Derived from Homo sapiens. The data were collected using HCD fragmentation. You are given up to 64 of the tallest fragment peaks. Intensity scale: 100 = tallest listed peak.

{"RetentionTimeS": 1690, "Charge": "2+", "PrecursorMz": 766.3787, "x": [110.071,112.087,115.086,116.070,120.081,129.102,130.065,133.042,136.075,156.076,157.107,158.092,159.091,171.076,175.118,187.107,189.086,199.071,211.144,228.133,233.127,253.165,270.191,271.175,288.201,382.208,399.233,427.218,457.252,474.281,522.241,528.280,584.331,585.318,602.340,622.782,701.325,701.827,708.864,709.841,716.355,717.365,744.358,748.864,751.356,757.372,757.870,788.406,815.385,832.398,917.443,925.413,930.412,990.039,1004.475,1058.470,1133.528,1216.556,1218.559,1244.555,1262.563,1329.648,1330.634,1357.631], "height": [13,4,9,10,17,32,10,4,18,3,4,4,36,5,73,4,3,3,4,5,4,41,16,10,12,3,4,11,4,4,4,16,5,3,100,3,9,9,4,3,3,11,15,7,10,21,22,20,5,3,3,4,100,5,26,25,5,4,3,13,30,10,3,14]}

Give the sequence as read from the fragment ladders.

Precursor: m/z 766.3787; charge: 2+; neutral mass: 1530.743 Da.

The y-ion series, read from the C-terminus, with a start of 19.018 (water plus a proton):
y1 175.118: +156.100 = R
y2 288.201: +113.083 = L/I
y3 474.281: +186.080 = W
y4 602.340: +128.059 = Q
y5 717.365: +115.025 = D
y6 788.406: +71.041 = A
y7 917.443: +129.037 = E
y8 1004.475: +87.032 = S
y9 1133.528: +129.053 = E
y10 1262.563: +129.035 = E
Beyond the last y ion, up to the whole peptide (MH+): 269.19 = a gap that may be L/I + R (this step gives no order)

b-ion ladder, read starting at the N-terminus, from a single proton (1.007):
b2 270.191: +269.184 = a gap that may be L/I + R (this step gives no order)
b3 399.233: +129.042 = E
b4 528.280: +129.047 = E
b ion 815.385: +287.105 = an unresolved gap
b ion 930.412: +115.027 = D
b ion 1058.470: +128.058 = Q
b ion 1244.555: +186.085 = W
b ion 1357.631: +113.076 = L/I
What is left from the last b ion to MH+ less water: 156.11 = R

These steps get as far as <269.184>EESEADQWLR, leaving the gaps open. L = Leu or Ile.

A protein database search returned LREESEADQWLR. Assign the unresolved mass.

- LR: calculated 269.185, observed 269.184
Peptide mass: 1530.743 Da (calculated).

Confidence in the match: very strong, 99%
Labelled peaks: 112.087 -> immonium R-NH3 | 157.107 -> y(1)-H2O | 158.092 -> y(1)-NH3 | 159.091 -> immonium W | 175.118 -> y(1) | 253.165 -> b(2)-NH3 | 270.191 -> b(2) | 271.175 -> y(2)-NH3 | 288.201 -> y(2) | 382.208 -> b(3)-NH3 | 399.233 -> b(3) | 457.252 -> y(3)-NH3 | 474.281 -> y(3) | 528.280 -> b(4) | 584.331 -> y(4)-H2O | 585.318 -> y(4)-NH3 | 602.340 -> y(4) | 622.782 -> b(10) 2+ | 701.325 -> y(11)-NH3 2+ | 701.827 -> y(11)-NH3 2+ isotope | 709.841 -> y(11) 2+ | 717.365 -> y(5) | 757.372 -> prec-H2O 2+ | 757.870 -> prec-NH3 2+ | 788.406 -> y(6) | 815.385 -> b(7) | 917.443 -> y(7) | 930.412 -> b(8) | 1004.475 -> y(8) | 1058.470 -> b(9) | 1133.528 -> y(9) | 1216.556 -> a(10) | 1244.555 -> b(10) | 1262.563 -> y(10) | 1357.631 -> b(11)